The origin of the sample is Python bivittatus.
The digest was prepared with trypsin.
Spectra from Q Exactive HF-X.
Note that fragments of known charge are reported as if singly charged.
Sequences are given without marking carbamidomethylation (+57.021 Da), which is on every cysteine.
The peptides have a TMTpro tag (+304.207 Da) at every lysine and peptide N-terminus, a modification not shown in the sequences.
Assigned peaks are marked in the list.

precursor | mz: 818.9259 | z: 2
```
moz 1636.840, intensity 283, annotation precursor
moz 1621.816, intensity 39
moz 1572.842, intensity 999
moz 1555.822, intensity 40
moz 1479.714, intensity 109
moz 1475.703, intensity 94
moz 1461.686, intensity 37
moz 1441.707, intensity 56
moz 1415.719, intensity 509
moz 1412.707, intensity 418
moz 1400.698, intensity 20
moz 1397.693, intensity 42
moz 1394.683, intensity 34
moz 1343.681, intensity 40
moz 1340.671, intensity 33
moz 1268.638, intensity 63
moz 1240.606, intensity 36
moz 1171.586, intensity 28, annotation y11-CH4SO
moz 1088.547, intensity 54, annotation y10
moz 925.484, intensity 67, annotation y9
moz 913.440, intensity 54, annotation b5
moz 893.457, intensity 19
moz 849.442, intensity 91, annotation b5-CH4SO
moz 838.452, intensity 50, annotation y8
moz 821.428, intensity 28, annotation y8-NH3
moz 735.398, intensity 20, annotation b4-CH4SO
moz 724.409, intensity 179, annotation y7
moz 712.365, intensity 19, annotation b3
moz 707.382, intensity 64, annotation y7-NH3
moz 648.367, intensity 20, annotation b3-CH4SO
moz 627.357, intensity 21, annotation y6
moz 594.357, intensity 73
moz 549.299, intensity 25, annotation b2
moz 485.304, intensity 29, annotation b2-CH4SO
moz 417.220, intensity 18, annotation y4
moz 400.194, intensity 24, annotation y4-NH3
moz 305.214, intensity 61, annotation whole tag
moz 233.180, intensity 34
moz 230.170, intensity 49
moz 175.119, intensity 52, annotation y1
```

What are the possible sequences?
- PM[Oxidation]YSNPPINGAR (prob. 0.85)
- P[Oxidation]MYSNPPINGAR (prob. 0.15)

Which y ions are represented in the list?
y1, y4, y6, y7, y8, y9 and y10.